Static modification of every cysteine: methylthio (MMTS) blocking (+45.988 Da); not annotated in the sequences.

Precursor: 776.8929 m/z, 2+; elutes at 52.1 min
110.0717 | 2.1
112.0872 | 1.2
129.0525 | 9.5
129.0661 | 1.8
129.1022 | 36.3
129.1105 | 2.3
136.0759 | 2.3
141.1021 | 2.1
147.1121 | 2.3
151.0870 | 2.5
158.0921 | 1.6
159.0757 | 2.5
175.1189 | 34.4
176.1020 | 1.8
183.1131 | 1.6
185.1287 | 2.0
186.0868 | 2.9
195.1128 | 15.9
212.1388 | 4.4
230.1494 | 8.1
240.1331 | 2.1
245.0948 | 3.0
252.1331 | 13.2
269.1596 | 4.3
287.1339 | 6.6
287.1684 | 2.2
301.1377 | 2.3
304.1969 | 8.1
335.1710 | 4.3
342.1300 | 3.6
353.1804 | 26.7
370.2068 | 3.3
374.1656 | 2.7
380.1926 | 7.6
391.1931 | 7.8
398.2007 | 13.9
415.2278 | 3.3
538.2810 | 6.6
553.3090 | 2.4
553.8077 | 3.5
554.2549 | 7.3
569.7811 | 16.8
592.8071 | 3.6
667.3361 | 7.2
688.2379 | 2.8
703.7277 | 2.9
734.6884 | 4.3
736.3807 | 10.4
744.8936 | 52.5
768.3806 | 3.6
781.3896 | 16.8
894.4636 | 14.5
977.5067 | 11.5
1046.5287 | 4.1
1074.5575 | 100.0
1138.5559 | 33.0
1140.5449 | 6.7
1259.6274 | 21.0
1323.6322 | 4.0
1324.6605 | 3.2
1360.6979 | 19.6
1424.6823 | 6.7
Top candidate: KTGQPM[Oxidation]INLYTDR
P(correct): 0.99
Alternatives: none close
Mods: oxidation on M6
Precursor error: -0.2 ppm
Bonds covered: 10 of 12
Source protein: RNA-binding protein FUS (FUS, P35637)
Precursor neutral mass: 1551.771 Da
Interpreted peaks:
- imm(R-NH3), 112.0872
- imm(Y), 136.0759
- y1-NH3, 158.0921
- y1, 175.1189
- b2-H2O, 212.1388
- b2, 230.1494
- b3-H2O, 269.1596
- internal-TGQ, 287.1339
- b3, 287.1684
- y3-NH3, 374.1656
- y3, 391.1931
- b4-NH3, 398.2007
- b4, 415.2278
- y4, 554.2549
- y9++, 569.7811
- y5, 667.3361
- precursor-CH4SO++, 744.8936
- precursor-NH3++, 768.3806
- y6, 781.3896
- y7, 894.4636
- y8-CH4SO, 977.5067
- y9-CH4SO, 1074.5575
- y9, 1138.5559
- y11-CH4SO, 1259.6274
- y11, 1323.6322
- y12, 1424.6823

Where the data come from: The biological source of the sample is Homo sapiens. Recorded for this sample: material: nuclear extract of leukemia cells; extract: BRD4 immunopurification, on-bead digest. Protease for the digest: trypsin. The instrument in this experiment was Q Exactive; ions were fragmented by HCD.